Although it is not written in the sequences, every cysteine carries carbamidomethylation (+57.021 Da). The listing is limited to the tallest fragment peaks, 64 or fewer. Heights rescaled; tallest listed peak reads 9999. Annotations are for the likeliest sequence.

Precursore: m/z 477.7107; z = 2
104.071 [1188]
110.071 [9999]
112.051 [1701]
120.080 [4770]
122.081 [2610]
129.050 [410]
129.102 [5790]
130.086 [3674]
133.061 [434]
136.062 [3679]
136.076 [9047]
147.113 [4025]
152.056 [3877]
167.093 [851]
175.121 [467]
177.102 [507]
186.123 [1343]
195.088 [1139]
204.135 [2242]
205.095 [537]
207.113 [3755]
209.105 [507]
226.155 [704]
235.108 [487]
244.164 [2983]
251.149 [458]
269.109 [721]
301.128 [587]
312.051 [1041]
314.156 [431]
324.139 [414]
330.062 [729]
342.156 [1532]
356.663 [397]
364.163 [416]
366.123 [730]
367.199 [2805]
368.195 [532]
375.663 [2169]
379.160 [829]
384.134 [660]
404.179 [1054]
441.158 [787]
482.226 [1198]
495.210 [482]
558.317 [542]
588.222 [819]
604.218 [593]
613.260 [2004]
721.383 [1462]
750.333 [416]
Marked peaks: 110.071 -> imm(H), 120.080 -> imm(F), 129.102 -> y1-H2O, 130.086 -> y1-NH3, 136.076 -> imm(Y), 147.113 -> y1, 167.093 -> int GH-CO, 177.102 -> a2, 186.123 -> y2-H2O, 195.088 -> int GH, 204.135 -> y2, 205.095 -> b2, 269.109 -> int HM, 314.156 -> a3, 342.156 -> b3, 367.199 -> y3, 375.663 -> y6(2+), 384.134 -> int HMD, 404.179 -> y7(2+), 441.158 -> int GHMD, 482.226 -> y4, 588.222 -> b5, 613.260 -> y5, 750.333 -> y6
Best candidate: FGHMDYGK
Certainty: 0.99
Other contenders: -
Modified residues: none; Molecular formula: C43H59N11O12S; Calculated monoisotopic mass: 953.4065 Da; Precursor error: +0.3 ppm; Intensity explained: 65%; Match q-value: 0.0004; From protein: ABC-type sugar transporter, periplasmic component, probable sugar binding (Rmet_2229, Q1LL68); Residues: 246-253; Taxon: Cupriavidus metallidurans

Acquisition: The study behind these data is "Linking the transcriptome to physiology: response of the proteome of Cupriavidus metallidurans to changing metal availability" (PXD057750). The sample analysed here came from Cupriavidus metallidurans CH34. Recorded for this sample: medium: Tris-buffered mineral salt medium with sodium gluconate. Enzyme used for proteolysis: trypsin. Setup: Orbitrap Exploris 480, HCD.